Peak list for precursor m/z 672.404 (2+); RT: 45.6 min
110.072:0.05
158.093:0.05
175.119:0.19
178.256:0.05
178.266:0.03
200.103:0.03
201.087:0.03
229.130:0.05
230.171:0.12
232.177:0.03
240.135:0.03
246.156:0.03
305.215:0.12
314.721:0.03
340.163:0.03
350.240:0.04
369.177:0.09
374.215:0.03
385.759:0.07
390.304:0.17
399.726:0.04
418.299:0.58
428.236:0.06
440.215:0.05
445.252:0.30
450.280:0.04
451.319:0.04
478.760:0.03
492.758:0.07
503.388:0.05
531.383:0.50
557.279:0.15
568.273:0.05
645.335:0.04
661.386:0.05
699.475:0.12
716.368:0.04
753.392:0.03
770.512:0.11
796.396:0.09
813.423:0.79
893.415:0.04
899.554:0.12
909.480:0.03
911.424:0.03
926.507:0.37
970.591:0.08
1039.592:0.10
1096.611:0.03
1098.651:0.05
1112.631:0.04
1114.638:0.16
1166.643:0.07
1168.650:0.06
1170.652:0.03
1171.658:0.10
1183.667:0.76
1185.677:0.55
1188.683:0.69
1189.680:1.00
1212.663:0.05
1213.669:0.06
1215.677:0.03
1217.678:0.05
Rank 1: (+304.21)-LLPAAEAQAR (prob. 99%)
Mods: a TMTpro tag on the N-terminus; Calculated monoisotopic mass: 1342.7893 Da; Matched intensity: 47%; Backbone bonds with an ion: 9 of 9; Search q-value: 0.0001; From protein: Tripartite motif-containing protein 72 (Trim72, Q1XH17); Residues: 119-128; Taxon: Mus musculus; Neutral mass: 1342.793 Da
Fragment assignments: 158.093 y1-NH3+; 175.119 y1+; 200.103 internal AQ; 201.087 internal AE; 229.130 y2-NH3+; 240.135 internal PAA; 246.156 y2+; 305.215 intact tag; 369.177 internal PAAE; 374.215 y3+; 390.304 a1+; 418.299 b1+; 440.215 internal PAAEA; 445.252 y4+; 503.388 a2+; 531.383 b2+; 568.273 internal PAAEAQ; 645.335 y6+; 699.475 b4+; 716.368 y7+; 770.512 b5+; 796.396 y8-NH3+; 813.423 y8+; 899.554 b6+; 909.480 y9-NH3+; 926.507 y9+; 970.591 b7+; 1098.651 b8+

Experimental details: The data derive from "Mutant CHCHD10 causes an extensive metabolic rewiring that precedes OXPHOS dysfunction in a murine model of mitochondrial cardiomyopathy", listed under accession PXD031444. Origin (species): Mus musculus. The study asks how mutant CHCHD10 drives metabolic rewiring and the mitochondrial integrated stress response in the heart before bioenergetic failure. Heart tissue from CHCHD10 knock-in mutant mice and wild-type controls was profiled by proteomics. The protein sample was treated with trypsin for digestion. Acquisition details: instrument Orbitrap Fusion Lumos, fragmentation HCD.